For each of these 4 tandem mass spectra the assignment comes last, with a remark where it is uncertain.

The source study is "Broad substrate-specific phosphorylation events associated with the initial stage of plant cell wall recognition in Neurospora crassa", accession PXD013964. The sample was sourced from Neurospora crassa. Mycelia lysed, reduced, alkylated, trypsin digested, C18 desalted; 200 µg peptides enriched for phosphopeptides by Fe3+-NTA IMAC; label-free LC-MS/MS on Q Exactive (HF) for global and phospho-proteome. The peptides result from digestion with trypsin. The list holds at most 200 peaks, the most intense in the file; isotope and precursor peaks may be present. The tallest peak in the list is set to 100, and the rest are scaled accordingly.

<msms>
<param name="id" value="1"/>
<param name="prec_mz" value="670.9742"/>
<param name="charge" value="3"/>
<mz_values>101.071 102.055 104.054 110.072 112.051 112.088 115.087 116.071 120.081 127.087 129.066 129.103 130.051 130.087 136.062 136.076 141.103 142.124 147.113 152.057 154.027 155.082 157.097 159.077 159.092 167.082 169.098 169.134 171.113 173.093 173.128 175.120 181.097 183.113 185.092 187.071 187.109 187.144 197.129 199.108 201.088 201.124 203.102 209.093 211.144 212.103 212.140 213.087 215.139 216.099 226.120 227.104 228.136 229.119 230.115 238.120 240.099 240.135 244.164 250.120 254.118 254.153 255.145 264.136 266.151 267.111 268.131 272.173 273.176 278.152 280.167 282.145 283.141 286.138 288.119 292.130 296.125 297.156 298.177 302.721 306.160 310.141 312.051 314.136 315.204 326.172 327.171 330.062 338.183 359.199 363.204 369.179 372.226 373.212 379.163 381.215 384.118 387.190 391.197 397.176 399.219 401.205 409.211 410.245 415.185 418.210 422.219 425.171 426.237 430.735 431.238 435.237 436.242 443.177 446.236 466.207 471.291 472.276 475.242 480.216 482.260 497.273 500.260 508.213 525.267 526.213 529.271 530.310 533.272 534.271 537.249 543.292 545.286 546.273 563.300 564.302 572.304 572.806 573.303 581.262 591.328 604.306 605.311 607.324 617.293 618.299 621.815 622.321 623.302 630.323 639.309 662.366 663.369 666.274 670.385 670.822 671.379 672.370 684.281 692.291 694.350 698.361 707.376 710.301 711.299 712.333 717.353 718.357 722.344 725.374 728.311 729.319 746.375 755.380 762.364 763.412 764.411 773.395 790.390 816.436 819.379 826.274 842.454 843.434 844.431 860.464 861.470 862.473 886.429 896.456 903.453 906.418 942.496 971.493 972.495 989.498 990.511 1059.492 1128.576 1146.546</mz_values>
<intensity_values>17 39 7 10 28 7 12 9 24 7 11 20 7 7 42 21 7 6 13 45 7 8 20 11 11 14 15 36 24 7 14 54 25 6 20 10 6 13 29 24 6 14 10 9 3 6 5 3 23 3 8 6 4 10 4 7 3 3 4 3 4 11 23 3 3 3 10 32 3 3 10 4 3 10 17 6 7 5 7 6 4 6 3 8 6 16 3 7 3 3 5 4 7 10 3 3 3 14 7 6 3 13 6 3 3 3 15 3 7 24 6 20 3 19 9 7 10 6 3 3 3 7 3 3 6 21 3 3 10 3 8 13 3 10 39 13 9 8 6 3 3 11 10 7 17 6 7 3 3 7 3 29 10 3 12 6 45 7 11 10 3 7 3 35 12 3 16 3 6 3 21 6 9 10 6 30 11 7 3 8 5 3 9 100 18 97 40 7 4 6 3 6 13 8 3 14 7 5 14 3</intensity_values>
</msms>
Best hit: TTT[Phospho]PSEEPVEPTVQYPR, probability 60% or TTTPS[Phospho]EEPVEPTVQYPR, probability 30% or TT[Phospho]TPSEEPVEPTVQYPR, probability 5%
Positional isomers that this scan does not fully resolve.
Protein: Inner centromere protein ARK-binding domain-containing protein (NCU05211, Q7S9C3)
Position in protein: 355-371
Species: Neurospora crassa
Measured neutral mass: 2009.901 Da
Ion assignments, taking the likeliest candidate: 101.071 (immonium Q), 102.055 (immonium E), 112.088 (immonium R-NH3), 136.076 (immonium Y), 175.120 (y1), 185.092 (b2-H2O), 203.102 (b2), 255.145 (y2-NH3), 272.173 (y2), 273.176 (y2 isotope), 280.167 (int PTV-H2O), 286.138 (b3-H3PO4), 296.125 (int PSE-H2O), 298.177 (int PTV), 314.136 (int PSE), 326.172 (int EPV), 384.118 (b3), 391.197 (int VQY), 418.210 (y3-NH3), 422.219 (y7-NH3++), 426.237 (int PTVQ), 430.735 (y7++), 431.238 (y7++ isotope), 435.237 (y3), 436.242 (y3 isotope), 443.177 (int PSEE), 545.286 (y4-H2O), 546.273 (y4-NH3), 563.300 (y4), 564.302 (y4 isotope), 662.366 (y5), 663.369 (y5 isotope), 728.311 (b7-H3PO4), 729.319 (b7-H3PO4 isotope), 746.375 (y6-NH3), 763.412 (y6), 764.411 (y6 isotope), 842.454 (y7-H2O), 843.434 (y7-NH3), 844.431 (y7-NH3 isotope), 860.464 (y7), 861.470 (y7 isotope), 862.473 (y7 2nd isotope), 971.493 (y8-H2O), 972.495 (y8-H2O isotope), 989.498 (y8)

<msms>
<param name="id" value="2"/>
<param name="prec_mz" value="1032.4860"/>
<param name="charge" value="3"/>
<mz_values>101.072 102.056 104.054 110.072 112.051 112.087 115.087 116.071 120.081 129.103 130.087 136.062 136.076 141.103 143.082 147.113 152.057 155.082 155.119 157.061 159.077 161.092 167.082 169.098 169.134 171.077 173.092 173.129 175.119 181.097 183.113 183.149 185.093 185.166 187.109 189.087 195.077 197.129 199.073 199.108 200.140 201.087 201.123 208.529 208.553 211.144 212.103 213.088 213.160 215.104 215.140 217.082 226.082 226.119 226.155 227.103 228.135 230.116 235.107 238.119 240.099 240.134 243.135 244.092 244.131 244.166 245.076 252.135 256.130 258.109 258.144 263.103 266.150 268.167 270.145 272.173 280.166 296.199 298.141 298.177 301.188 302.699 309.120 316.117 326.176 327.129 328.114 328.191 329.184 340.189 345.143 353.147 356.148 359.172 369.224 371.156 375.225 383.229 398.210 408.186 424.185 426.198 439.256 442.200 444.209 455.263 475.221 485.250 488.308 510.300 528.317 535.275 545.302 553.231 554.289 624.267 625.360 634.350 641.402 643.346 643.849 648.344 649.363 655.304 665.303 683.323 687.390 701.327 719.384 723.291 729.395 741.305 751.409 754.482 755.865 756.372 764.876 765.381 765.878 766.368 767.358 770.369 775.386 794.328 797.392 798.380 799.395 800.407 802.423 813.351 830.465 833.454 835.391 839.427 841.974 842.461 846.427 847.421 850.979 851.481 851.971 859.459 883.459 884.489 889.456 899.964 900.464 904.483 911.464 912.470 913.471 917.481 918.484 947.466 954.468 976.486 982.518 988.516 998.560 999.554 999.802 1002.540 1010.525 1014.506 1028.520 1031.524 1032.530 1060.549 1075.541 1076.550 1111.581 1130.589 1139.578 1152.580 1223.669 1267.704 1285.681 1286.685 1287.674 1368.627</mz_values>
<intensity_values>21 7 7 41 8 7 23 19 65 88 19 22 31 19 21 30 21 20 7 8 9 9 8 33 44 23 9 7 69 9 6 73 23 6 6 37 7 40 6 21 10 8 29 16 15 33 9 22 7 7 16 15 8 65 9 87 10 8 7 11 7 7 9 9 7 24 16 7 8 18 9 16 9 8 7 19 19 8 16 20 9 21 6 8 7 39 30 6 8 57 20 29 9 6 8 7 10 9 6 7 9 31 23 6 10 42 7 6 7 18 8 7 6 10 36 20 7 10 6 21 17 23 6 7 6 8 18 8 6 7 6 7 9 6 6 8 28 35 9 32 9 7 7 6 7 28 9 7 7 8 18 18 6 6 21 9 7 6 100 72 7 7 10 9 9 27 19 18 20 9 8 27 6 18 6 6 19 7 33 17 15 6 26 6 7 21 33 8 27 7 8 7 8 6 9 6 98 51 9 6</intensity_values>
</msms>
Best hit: STSSVDAEAPEIVDET[Phospho]VPLSESFHIVEK, probability 40% or STSS[Phospho]VDAEAPEIVDETVPLSESFHIVEK, probability 10% or STS[Phospho]SVDAEAPEIVDETVPLSESFHIVEK, probability 10%
Positional isomers that this scan does not fully resolve.
Measured neutral mass: 3094.436 Da
Ion assignments, taking the likeliest candidate: 102.056 (immonium E), 110.072 (immonium H), 120.081 (immonium F), 129.103 (y1-H2O), 130.087 (y1-NH3), 147.113 (y1), 161.092 (a2), 171.077 (b2-H2O), 189.087 (b2), 258.109 (b3-H2O), 258.144 (y2-H2O), 345.143 (b4-H2O), 375.225 (y3), 444.209 (b5-H2O), 488.308 (y4), 643.346 (y11++), 643.849 (y11++ isotope), 988.516 (y8), 1075.541 (y9), 1076.550 (y9 isotope), 1285.681 (y11), 1286.685 (y11 isotope)

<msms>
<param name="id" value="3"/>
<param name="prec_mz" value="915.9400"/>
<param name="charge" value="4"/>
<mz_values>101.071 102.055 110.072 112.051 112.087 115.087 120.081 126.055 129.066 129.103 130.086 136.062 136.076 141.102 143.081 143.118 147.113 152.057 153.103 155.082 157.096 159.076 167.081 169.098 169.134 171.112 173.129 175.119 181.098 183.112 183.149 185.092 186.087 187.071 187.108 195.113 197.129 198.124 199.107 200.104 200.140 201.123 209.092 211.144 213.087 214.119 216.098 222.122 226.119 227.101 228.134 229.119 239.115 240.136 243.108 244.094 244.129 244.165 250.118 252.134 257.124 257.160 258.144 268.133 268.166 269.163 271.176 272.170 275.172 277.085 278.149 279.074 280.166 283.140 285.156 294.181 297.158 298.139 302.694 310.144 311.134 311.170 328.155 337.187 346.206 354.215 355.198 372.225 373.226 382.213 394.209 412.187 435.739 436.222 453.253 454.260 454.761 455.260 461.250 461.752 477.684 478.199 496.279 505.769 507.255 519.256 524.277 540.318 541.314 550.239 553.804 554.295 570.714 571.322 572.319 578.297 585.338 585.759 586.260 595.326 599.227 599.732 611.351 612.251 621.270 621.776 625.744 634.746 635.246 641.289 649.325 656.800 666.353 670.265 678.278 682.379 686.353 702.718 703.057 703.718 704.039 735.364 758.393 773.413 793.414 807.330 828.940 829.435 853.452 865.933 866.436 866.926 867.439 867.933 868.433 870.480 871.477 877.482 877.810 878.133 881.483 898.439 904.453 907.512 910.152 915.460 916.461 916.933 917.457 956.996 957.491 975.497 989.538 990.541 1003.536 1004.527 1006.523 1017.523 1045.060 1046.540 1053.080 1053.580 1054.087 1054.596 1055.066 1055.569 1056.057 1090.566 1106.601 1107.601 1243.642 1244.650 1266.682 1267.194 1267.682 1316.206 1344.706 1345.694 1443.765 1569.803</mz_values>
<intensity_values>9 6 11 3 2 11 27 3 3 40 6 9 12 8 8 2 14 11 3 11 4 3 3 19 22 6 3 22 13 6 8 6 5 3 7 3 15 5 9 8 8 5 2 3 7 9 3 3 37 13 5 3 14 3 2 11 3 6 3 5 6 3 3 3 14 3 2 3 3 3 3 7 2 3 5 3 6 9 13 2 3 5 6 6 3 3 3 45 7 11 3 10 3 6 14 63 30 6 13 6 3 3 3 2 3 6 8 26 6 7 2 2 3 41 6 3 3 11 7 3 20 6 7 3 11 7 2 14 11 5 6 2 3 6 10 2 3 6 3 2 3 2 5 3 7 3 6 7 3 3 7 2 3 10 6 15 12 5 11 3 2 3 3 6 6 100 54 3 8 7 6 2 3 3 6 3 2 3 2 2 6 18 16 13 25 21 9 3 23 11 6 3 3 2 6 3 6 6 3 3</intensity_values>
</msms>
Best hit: KAS[Phospho]PDVEM[Oxidation]ADGAAAAAPVANAAAAVTHPQAQAAPAPQK, probability 98%
Modified residues: phosphorylation on S3 and oxidation on M8
Molecular formula: C152H247N46O55PS
Theoretical neutral mass: 3659.7403 Da
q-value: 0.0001
Protein: FRQ-interacting RNA helicase (frh, Q1K502)
Position in protein: 19-56
Species: Neurospora crassa
Measured neutral mass: 3659.731 Da
Order not shown by the fragments: K1-A2, S3-V6, A9-D10, A19-A21, P28-Q29, A30-Q31, P34-A35
Ion assignments: 101.071 (immonium Q), 102.055 (immonium E), 110.072 (immonium H), 129.103 (y1-H2O), 130.086 (y1-NH3), 147.113 (y1), 183.112 (b2-NH3), 200.104 (int GAA), 200.140 (b2), 214.119 (int AAA), 240.136 (int AAP), 244.094 (int ADG), 257.124 (int ANA), 257.160 (y2-H2O), 258.144 (y2-NH3), 268.166 (int APV), 269.163 (b3-H3PO4), 275.172 (y2), 285.156 (int VAN), 297.158 (int PQA), 311.170 (int AAAP), 337.187 (int APAP), 354.215 (y3-H2O), 355.198 (y3-NH3), 372.225 (y3), 373.226 (y3 isotope), 394.209 (int PAPQ), 477.684 (b8++), 540.318 (y5), 550.239 (b11-H3PO4++), 553.804 (y11++), 570.714 (b10++), 585.759 (b12-H3PO4++), 586.260 (b12-H3PO4++ isotope), 599.227 (b11++), 599.732 (b11++ isotope), 611.351 (y6), 621.270 (b13-H3PO4++), 621.776 (b13-H3PO4++ isotope), 625.744 (b12-H2O++), 634.746 (b12++), 635.246 (b12++ isotope), 656.800 (b14-H3PO4++), 670.265 (b13++), 678.278 (b6), 682.379 (y7), 793.414 (y16++), 807.330 (b7), 828.940 (y17++), 829.435 (y17++ isotope), 881.483 (y9), 956.996 (y20++), 957.491 (y20++ isotope), 1006.523 (y21++), 1046.540 (y22-NH3++), 1055.066 (y22++), 1055.569 (y22++ isotope), 1090.566 (y23++), 1106.601 (y11), 1107.601 (y11 isotope), 1243.642 (y12), 1244.650 (y12 isotope), 1344.706 (y13), 1443.765 (y14)

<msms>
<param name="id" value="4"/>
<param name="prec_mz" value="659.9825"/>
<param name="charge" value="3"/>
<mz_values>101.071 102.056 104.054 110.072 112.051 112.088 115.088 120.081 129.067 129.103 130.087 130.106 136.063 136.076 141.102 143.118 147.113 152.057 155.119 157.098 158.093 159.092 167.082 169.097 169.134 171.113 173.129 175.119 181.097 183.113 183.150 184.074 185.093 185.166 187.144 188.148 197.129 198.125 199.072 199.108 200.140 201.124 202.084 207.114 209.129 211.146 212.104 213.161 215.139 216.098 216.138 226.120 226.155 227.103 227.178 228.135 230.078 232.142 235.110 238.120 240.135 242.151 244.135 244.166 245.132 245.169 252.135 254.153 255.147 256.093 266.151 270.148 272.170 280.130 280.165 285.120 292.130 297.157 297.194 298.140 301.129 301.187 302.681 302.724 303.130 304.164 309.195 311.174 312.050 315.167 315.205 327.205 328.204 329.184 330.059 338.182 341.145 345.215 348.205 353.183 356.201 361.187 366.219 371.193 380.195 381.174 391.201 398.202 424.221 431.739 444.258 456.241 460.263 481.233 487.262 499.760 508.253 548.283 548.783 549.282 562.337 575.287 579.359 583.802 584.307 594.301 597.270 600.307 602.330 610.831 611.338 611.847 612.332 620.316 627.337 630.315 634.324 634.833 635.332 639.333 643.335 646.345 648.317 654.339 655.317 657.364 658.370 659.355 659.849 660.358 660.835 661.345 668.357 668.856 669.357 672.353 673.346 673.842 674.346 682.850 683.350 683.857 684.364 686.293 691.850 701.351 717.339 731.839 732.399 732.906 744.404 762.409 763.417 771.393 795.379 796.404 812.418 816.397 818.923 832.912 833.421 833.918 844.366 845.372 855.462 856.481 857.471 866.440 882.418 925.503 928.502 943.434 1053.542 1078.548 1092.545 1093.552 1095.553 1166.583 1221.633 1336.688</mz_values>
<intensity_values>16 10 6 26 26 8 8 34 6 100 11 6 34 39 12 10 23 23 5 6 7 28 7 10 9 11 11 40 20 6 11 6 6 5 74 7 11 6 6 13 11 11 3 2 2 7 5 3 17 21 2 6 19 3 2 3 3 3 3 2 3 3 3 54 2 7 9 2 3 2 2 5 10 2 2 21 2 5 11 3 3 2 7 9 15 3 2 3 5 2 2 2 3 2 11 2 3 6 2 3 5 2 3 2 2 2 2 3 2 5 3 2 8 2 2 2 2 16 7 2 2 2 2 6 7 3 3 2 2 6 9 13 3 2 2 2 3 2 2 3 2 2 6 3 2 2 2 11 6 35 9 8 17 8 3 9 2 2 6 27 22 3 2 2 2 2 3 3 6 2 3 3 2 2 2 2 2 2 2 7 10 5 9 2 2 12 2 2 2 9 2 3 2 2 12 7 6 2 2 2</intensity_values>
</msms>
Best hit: TT[Phospho]YQIAKGTTTSRQEGR, probability 65% or T[Phospho]TYQIAKGTTTSRQEGR, probability 20% or TTY[Phospho]QIAKGTTTSRQEGR, probability 5%
Positional isomers that this scan does not fully resolve.
Protein: Transcription elongation factor Eaf N-terminal domain-containing protein (NCU02033, Q7SF38)
Position in protein: 50-66
Species: Neurospora crassa
Measured neutral mass: 1976.926 Da
Ion assignments, taking the likeliest candidate: 101.071 (immonium Q), 102.056 (immonium E), 112.088 (immonium R-NH3), 136.076 (immonium Y), 158.093 (y1-NH3), 175.119 (y1), 181.097 (y3++), 185.093 (b2-H3PO4), 232.142 (y2), 361.187 (y3), 610.831 (y11++), 611.338 (y11++ isotope), 627.337 (precursor-H3PO4+++), 646.345 (y12++), 816.397 (y7-NH3), 833.421 (y7), 943.434 (b8), 1092.545 (y10), 1093.552 (y10 isotope)